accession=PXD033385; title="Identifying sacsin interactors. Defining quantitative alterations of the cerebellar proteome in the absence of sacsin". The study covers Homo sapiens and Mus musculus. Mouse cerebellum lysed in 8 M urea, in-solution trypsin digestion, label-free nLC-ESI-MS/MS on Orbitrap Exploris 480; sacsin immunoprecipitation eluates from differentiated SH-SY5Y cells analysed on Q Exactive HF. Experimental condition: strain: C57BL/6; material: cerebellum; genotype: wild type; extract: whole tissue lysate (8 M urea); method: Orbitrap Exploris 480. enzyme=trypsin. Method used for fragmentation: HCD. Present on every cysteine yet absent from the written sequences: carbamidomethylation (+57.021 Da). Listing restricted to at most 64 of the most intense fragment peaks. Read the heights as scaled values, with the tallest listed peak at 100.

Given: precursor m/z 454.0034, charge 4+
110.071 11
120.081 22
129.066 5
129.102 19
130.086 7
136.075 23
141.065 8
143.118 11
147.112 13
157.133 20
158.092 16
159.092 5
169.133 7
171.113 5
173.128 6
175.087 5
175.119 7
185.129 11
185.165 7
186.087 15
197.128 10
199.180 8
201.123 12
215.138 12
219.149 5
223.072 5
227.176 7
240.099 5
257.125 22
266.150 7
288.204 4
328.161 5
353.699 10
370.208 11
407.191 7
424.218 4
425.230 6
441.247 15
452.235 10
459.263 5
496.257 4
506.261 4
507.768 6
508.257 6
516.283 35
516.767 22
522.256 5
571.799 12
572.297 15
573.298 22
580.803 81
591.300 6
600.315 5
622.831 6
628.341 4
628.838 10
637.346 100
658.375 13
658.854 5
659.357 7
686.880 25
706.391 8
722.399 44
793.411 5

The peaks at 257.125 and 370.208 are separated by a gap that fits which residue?
Measured gap 113.083 versus residue mass 113.084: a match to leucine or isoleucine (L/I).

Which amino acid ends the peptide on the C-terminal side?
That is lysine (K).

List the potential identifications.
NAAIAVLENTVREREK, 99%

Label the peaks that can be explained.
ion	m/z
y1	147.11
y7²⁺	459.26
y8²⁺	516.28
y9²⁺	580.80
y10²⁺	637.35
y10³⁺	425.23
y11²⁺	686.88
y12²⁺	722.40
b2	186.09
b3	257.13
b4	370.21
b5	441.25
y1-H2O	129.10
y1-NH3	130.09
y8-NH3²⁺	507.77
y9-H2O²⁺	571.80
y10-H2O²⁺	628.34
y10-NH3²⁺	628.84
b3-NH3	240.10
b5-NH3	424.22
a2	158.09
internal-AV-CO	143.12
internal-AI-CO	157.13
internal-AV	171.11
internal-TV-CO	173.13
internal-AI	185.13
internal-TV	201.12
y9-H2O²⁺ iso1	572.30

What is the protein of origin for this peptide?
Coiled-coil domain-containing protein 92 (Ccdc92, Q8VDN4, Mus musculus), residues 96 to 111.

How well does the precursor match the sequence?
Calculation gives m/z 454.0036, hence an error of -0.5 ppm.

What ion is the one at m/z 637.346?
You are looking at y10²⁺ at m/z 637.346, which corresponds to the last 10 residues (LENTVREREK), charge 2+.